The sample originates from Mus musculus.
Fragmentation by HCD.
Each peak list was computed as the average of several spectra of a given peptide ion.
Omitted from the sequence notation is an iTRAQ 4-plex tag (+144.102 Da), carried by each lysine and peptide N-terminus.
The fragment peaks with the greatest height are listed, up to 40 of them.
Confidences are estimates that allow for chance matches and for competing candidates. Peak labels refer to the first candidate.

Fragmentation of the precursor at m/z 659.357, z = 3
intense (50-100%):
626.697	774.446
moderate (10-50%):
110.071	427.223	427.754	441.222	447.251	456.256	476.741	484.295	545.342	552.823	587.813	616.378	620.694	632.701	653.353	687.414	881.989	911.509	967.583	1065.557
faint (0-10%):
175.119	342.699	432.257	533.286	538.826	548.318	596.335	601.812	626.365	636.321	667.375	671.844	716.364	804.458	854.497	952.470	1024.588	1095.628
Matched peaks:
110.071 H immonium
175.119 y_1
342.699 b_5-H3PO4 2+
427.754 b_7-H3PO4 2+
432.257 y_4
441.222 b_6 2+
447.251 y_9-H2O 2+
456.256 y_9 2+
476.741 b_7 2+
484.295 b_8-H3PO4 2+
533.286 b_8 2+
545.342 y_5
548.318 y_11 2+
552.823 b_9-H3PO4 2+
596.335 b_10-H3PO4 2+
601.812 b_9 2+
616.378 y_6
626.697 p-H3PO4 3+
636.321 b_10-H2O 2+
653.353 p-H2O 3+
667.375 b_12-H3PO4 2+
671.844 b_11-H2O 2+
687.414 y_7
716.364 b_12 2+
774.446 y_8
854.497 b_7-H3PO4
911.509 y_9
952.470 b_7
967.583 b_8-H3PO4
1024.588 y_10
1065.557 b_8
1095.628 y_11
Assignment: S(+79.97)RQSVVALHSAALVASR
Confidence: 0.65
Close rivals: SRQS(+79.97)VVALHSAALVASR (0.30)
The site of the modification is ambiguous.